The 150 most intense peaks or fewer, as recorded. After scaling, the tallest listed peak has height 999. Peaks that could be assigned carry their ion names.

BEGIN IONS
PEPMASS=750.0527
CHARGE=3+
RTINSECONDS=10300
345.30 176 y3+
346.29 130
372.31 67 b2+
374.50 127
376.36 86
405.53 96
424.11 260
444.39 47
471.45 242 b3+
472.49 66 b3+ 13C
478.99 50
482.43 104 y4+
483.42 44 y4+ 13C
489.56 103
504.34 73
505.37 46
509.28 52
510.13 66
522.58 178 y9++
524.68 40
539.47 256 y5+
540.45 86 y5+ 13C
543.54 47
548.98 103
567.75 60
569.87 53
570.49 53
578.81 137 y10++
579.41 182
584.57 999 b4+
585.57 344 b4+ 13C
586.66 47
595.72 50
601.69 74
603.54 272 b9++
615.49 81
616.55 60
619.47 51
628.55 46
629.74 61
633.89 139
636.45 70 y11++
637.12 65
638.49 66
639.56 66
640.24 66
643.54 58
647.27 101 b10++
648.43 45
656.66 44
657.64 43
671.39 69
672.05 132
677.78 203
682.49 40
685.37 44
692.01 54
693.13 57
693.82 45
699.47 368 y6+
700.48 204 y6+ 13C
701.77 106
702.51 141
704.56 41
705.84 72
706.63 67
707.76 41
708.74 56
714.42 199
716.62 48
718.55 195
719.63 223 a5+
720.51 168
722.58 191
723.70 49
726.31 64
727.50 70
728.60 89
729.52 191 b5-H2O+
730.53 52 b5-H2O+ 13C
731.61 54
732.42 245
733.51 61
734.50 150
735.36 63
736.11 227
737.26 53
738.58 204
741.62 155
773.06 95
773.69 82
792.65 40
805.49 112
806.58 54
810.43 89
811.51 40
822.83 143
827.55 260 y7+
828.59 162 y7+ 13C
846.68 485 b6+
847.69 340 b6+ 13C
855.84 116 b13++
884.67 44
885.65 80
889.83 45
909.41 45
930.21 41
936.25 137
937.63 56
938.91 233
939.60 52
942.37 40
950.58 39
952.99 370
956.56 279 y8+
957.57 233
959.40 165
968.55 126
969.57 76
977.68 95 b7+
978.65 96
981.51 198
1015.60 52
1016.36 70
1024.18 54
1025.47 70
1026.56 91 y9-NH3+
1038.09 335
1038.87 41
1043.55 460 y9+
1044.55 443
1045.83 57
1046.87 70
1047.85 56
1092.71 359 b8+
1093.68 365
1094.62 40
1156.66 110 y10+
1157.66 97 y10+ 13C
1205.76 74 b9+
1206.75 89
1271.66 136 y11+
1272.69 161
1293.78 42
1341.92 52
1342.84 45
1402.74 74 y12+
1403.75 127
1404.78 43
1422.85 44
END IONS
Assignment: (+229.16)-AAVLYVMDLSEQC(+57.02)GHGLR, high
PTMs: a TMT 6/10/11-plex tag on the N-terminus and carbamidomethylation on C13; Mass error: +0.9 ppm; Matched intensity: 40%; Cleavages seen: 13 of 17; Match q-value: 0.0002; Species: Homo sapiens; Measured neutral mass: 2247.136 Da; Order not shown by the fragments: A1-A2, Y5-V6, G16-R18

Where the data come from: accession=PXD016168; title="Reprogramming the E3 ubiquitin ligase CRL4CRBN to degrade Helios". Species of origin: Homo sapiens. Experimental condition: run type: fraction series; strain: Jurkat; material: cells; health: T-cell acute lymphoblastic leukemia cell line; time: 4 hours; tmt channels: vehicle (DMSO) x3, ALV1 1 µM, ALV2 1 µM; fraction: 18. The proteins were cleaved with trypsin. Instrument used: Orbitrap Fusion Lumos. Fragmentation used: CID. Fragment tolerance: 0.5 m/z.